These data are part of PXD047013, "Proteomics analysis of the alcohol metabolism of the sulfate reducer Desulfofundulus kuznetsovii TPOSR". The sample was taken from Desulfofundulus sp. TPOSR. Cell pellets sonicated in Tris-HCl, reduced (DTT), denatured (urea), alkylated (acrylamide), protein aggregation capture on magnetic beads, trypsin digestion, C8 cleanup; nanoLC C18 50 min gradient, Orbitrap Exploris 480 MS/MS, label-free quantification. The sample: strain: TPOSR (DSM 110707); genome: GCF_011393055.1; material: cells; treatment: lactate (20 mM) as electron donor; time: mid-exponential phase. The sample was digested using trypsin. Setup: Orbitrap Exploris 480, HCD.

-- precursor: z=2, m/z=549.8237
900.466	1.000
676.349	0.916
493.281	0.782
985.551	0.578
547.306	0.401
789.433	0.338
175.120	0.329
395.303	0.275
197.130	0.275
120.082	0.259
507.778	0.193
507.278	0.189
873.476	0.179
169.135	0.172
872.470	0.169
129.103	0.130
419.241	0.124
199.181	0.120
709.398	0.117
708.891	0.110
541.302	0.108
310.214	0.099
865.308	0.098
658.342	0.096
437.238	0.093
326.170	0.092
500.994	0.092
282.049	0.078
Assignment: ILT[Dehydrated]LEQMLR
Probability correct: 90%
Modified residues: dehydration on T3
Monoisotopic mass: 1097.6267 Da
Mass error: +5.6 ppm
Intensity explained: 62%
Cleavages seen: 7 of 8
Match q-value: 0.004
Neutral mass: 1097.633 Da
Explained peaks: 175.12 y(1), 419.24 y(3), 547.31 y(4), 676.35 y(5), 789.43 y(6), 872.47 y(7), 985.55 y(8), 493.28 y(8) 2+, 310.21 b(3), 658.34 y(5)-H2O, 199.18 a(2), 169.14 internal-LT[Dehydrated]-CO, 197.13 internal-LT[Dehydrated], 873.48 y(7) M+1